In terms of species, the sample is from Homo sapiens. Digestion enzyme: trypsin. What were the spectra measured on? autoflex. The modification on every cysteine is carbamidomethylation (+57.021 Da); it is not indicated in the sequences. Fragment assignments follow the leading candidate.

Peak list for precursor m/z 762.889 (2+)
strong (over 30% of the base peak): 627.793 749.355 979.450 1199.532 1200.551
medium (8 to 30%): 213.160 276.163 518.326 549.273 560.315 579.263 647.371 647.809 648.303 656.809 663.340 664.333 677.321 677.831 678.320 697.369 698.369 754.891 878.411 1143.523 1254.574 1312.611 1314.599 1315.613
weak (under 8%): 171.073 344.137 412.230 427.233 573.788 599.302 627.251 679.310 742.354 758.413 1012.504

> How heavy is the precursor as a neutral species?
First m/z − 1.00728, then × 2: 1523.763 Da.

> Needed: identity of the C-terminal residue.
R (arginine).

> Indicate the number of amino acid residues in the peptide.
It has 13 residues.

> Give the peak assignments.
{"y2": 276.16, "y4": 549.27, "y5": 678.32, "y6": 749.36, "y7": 878.41, "y8": 979.45, "y10": 1199.53, "y11": 1312.61, "y11 2+": 656.81, "b2": 213.16, "b6": 647.37, "y11-H2O 2+": 647.81, "y11-NH3 2+": 648.30, "b7-H2O": 758.41}

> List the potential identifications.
{"IVLGYTEAELCTR": "confident, 99%"}

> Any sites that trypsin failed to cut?
None present.

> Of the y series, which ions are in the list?
y2, y4, y5, y6, y7, y8, y10 and y11.

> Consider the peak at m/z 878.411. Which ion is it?
m/z: 878.411 | Ion: y7 | Description: the last 7 residues (EAELCTR), charge 1+